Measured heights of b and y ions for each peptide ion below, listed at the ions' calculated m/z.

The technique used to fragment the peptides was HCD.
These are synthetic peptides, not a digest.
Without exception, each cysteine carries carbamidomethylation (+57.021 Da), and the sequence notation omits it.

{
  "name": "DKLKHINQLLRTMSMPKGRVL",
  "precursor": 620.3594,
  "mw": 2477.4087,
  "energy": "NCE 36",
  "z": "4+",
  "data": [[132.102, 10.7, "y1"], [231.170, 1.8, "y2"], [244.129, 35.7, "b2"], [286.698, 2.3, "y5^2"], [335.224, 75.5, "y6^2"], [340.189, 5.9, "y9^3"], [357.213, 29.3, "b3"], [368.229, 2.5, "b6^2"], [400.744, 2.9, "y7^2"], [425.251, 5.2, "b7^2"], [444.293, 46.4, "y4"], [485.308, 9.4, "b4"], [487.628, 2.1, "b12^3"], [489.280, 6.7, "b8^2"], [543.981, 1.8, "y14^3"], [560.319, 13.1, "b14^3"], [572.388, 41.6, "y5"], [581.996, 6.0, "y15^3"], [619.690, 13.4, "y16^3"], [622.367, 6.4, "b5"], [638.355, 7.6, "y11^2"], [665.377, 100.0, "y17^3"], [669.441, 93.6, "y6"], [680.415, 2.9, "b11^2"], [694.897, 13.3, "y12^2"], [708.075, 38.4, "y18^3"], [730.938, 2.9, "b12^2"], [735.451, 5.2, "b6"], [745.770, 21.5, "y19^3"], [751.439, 9.5, "y13^2"], [796.459, 9.7, "b13^2"], [800.481, 4.6, "y7"], [815.468, 13.4, "y14^2"], [839.975, 24.6, "b14^2"], [872.490, 50.7, "y15^2"], [887.513, 7.4, "y8"], [905.495, 14.5, "b15^2"], [929.032, 24.6, "y16^2"], [997.561, 10.2, "y17^2"]]
}

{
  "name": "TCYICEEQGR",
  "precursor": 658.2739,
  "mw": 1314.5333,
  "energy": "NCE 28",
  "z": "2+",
  "data": [[175.119, 3.4, "y1"], [232.140, 9.8, "y2"], [262.086, 86.1, "b2"], [360.199, 10.8, "y3"], [389.661, 1.7, "y6^2"], [425.149, 52.3, "b3"], [446.203, 1.3, "y7^2"], [489.242, 13.5, "y4"], [527.735, 5.0, "y8^2"], [538.233, 9.2, "b4"], [607.750, 11.0, "y9^2"], [618.284, 21.6, "y5"], [698.264, 1.3, "b5"], [778.315, 100.0, "y6"], [827.306, 0.9, "b6"], [891.399, 65.4, "y7"], [956.349, 1.1, "b7"], [1054.462, 100.0, "y8"], [1084.407, 0.5, "b8"], [1214.493, 1.9, "y9"]]
}

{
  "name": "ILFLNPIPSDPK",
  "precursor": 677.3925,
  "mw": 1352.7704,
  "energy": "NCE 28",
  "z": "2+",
  "data": [[147.113, 4.7, "y1"], [227.175, 46.5, "b2"], [244.166, 43.9, "y2"], [374.244, 48.1, "b3"], [377.211, 2.9, "y7^2"], [434.232, 2.8, "y8^2"], [487.328, 5.2, "b4"], [543.277, 57.3, "y5"], [601.371, 11.1, "b5"], [656.361, 6.3, "y6"], [698.424, 4.4, "b6"], [753.414, 100.0, "y7"], [867.457, 50.6, "y8"], [980.541, 20.8, "y9"], [1127.609, 27.5, "y10"]]
}

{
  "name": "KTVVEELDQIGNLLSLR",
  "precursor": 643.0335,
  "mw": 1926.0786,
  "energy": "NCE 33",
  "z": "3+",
  "data": [[175.119, 6.5, "y1"], [329.218, 4.8, "b3"], [375.235, 23.1, "y3"], [428.287, 8.4, "b4"], [457.745, 4.9, "b8^2"], [488.319, 39.1, "y4"], [557.329, 5.8, "b5"], [601.403, 7.9, "y5"], [686.372, 11.6, "b6"], [715.446, 18.4, "y6"], [720.391, 6.3, "b13^2"], [772.468, 100.0, "y7"], [799.456, 8.0, "b7"], [885.552, 17.6, "y8"], [914.483, 23.1, "b8"], [1013.610, 5.6, "y9"], [1042.542, 38.6, "b9"]]
}

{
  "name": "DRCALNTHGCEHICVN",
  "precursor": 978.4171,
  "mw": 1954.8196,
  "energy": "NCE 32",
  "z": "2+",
  "data": [[593.248, 8.6, "b10^2"], [642.303, 6.4, "y5"], [657.769, 31.0, "b11^2"], [726.299, 100.0, "b12^2"], [730.330, 9.8, "b6"], [771.345, 5.2, "y6"], [782.841, 28.4, "b13^2"], [831.378, 8.8, "b7"], [862.856, 33.5, "b14^2"], [912.390, 24.2, "b15^2"], [920.904, 15.0, "y15^2"], [968.437, 13.7, "b8"], [988.398, 6.2, "y8"], [1025.458, 7.0, "b9"], [1125.456, 4.9, "y9"], [1314.531, 7.5, "b11"]]
}

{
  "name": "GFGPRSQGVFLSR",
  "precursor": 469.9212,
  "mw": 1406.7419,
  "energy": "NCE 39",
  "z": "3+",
  "data": [[175.119, 32.9, "y1"], [205.097, 14.2, "b2"], [258.140, 1.0, "b5^2"], [261.655, 2.3, "y4^2"], [262.119, 2.3, "b3"], [262.151, 22.3, "y2"], [375.235, 32.2, "y3"], [515.273, 2.3, "b5"], [522.303, 70.3, "y4"], [525.296, 2.2, "y9^2"], [573.823, 19.0, "y10^2"], [602.333, 100.0, "y11^2"], [621.372, 4.5, "y5"], [678.393, 13.9, "y6"], [730.363, 4.8, "b7"], [787.385, 21.5, "b8"], [806.452, 4.4, "y7"], [886.453, 2.8, "b9"], [893.484, 11.7, "y8"]]
}

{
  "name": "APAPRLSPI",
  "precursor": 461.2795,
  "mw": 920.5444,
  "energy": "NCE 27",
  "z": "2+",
  "data": [[132.102, 2.9, "y1"], [169.097, 43.8, "b2"], [229.155, 40.8, "y2"], [240.134, 13.8, "b3"], [316.187, 2.9, "y3"], [341.716, 2.7, "y6^2"], [347.206, 4.1, "b7^2"], [377.235, 1.9, "y7^2"], [395.732, 5.6, "b8^2"], [425.761, 100.0, "y8^2"], [493.288, 1.2, "b5"], [585.372, 1.5, "y5"], [606.372, 3.0, "b6"], [682.425, 86.5, "y6"], [693.404, 42.2, "b7"], [753.462, 66.8, "y7"], [850.515, 17.9, "y8"]]
}

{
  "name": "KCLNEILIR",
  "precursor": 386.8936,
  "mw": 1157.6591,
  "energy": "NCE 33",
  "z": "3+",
  "data": [[175.119, 96.1, "y1"], [201.147, 1.7, "y3^2"], [288.203, 39.3, "y2"], [289.133, 6.5, "b2"], [401.287, 100.0, "y3"], [402.217, 6.4, "b3"], [514.371, 16.7, "y4"], [516.260, 3.8, "b4"], [645.302, 18.9, "b5"]]
}

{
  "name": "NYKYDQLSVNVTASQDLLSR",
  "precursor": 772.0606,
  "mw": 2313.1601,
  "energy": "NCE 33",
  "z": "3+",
  "data": [[136.074, 16.4, "imm. Y"], [175.119, 16.3, "y1"], [262.151, 16.3, "y2"], [278.114, 10.3, "b2"], [375.235, 11.3, "y3"], [406.208, 3.8, "b3"], [406.682, 3.6, "b6^2"], [463.224, 5.8, "b7^2"], [488.319, 29.8, "y4"], [506.740, 11.6, "b8^2"], [556.275, 2.6, "b9^2"], [569.272, 6.4, "b4"], [603.346, 21.2, "y5"], [613.296, 2.9, "b10^2"], [662.830, 7.2, "b11^2"], [684.299, 6.5, "b5"], [731.405, 18.1, "y6"], [812.357, 19.9, "b6"], [818.437, 66.1, "y7"], [889.474, 58.6, "y8"], [925.441, 13.7, "b7"], [990.521, 100.0, "y9"], [1012.473, 13.7, "b8"], [1089.590, 17.0, "y10"], [1100.566, 2.2, "y19^2"], [1111.542, 5.7, "b9"], [1203.633, 27.8, "y11"], [1225.585, 9.2, "b10"], [1302.701, 4.3, "y12"], [1389.733, 3.2, "y13"]]
}